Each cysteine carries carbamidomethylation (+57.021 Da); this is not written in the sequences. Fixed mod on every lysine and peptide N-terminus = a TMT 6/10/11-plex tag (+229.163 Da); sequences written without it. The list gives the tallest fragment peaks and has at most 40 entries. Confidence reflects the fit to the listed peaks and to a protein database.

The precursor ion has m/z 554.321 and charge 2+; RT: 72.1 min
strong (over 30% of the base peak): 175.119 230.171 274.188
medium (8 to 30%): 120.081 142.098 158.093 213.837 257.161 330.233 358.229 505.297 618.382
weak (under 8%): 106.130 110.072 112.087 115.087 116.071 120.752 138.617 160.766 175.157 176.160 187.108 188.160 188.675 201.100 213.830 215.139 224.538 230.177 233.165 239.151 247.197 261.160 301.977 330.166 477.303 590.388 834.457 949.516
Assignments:
112.09: imm(R-NH3)
120.08: imm(F)
158.09: y1-NH3
175.12: y1
215.14: int. LT
230.17: intact tag
233.17: int. FL-CO
257.16: y2-NH3
261.16: int. FL
274.19: y2
330.17: int. LTD
330.23: a1
358.23: b1
477.30: a2
505.30: b2
590.39: a3
618.38: b3
834.46: b5
Peptide: QFLTDVR
Posterior probability: 0.95
Mods: only the fixed ones
Monoisotopic mass: 1106.6287 Da
Backbone bonds with an ion: 5 of 6
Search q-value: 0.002
Species: Drosophila melanogaster
Order not fixed by the main ion series: T4-D5

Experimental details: The sample analysed here came from Drosophila melanogaster. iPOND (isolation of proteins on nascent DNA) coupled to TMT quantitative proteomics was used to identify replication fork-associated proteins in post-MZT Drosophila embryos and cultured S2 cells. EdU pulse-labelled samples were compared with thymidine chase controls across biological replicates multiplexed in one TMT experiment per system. Conditions of this sample: material: whole embryos; time: 3-5 h after egg laying (post-MZT); extract: iPOND streptavidin pull-down of EdU-labelled nascent chromatin; multiplexed conditions: EdU pulse and thymidine chase replicates. Peptides were generated by digestion with trypsin. Method used for fragmentation: HCD.